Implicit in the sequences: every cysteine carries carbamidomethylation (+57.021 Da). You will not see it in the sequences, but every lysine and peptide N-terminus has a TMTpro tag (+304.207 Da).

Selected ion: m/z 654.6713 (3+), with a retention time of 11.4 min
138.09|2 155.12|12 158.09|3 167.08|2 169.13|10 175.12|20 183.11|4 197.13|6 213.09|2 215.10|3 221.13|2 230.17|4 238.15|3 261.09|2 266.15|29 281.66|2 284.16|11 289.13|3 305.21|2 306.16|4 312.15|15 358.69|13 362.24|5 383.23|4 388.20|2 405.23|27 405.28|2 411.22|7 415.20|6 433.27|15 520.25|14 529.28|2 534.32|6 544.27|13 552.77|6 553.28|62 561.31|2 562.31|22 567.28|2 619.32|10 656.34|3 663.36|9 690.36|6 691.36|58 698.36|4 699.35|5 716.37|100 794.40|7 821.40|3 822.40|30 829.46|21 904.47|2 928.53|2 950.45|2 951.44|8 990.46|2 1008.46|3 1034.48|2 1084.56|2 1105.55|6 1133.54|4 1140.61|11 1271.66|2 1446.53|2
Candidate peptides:
1. GAEEMET[-18.0106]VIPVDVMR - 0.90
Formula: C78[13C]7H141N19[15N]2O27S2
Precursor error: -0.1 ppm
Taxon: Homo sapiens
Precursor neutral mass: 1960.992 Da
Order not fixed by the main ion series: none
Labelled peaks: 155.12: int(T[-18.0106]V-CO), 158.09: y1-NH3, 169.13: int(PV-CO), 175.12: y1, 183.11: int(T[-18.0106]V), 197.13: int(PV), 213.09: int(ET[-18.0106]), 215.10: int(VD), 261.09: int(EM), 289.13: y2-NH3, 305.21: cleaved tag, 306.16: y2, 312.15: int(ET[-18.0106]V), 358.69: y6(2+), 362.24: b1, 388.20: y3-NH3, 405.23: y3, 405.28: a2, 411.22: int(PVDV), 433.27: b2, 520.25: y4, 534.32: a3, 562.31: b3, 619.32: y5, 663.36: a4, 691.36: b4, 698.36: y6-H2O, 699.35: y6-NH3, 716.37: y6, 794.40: a5, 822.40: b5, 829.46: y7, 928.53: y8, 951.44: b6, 1034.48: b7, 1105.55: a8, 1133.54: b8, 1140.61: y10, 1271.66: y11

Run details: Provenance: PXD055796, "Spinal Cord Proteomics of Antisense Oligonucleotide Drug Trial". Organism(s): Homo sapiens. Conditions of this sample: run type: fraction series; material: spinal cord tissue; extract: high-pH reversed-phase peptide fraction; fraction: 56. The digesting enzyme was trypsin. Instrument: Orbitrap Astral, HCD.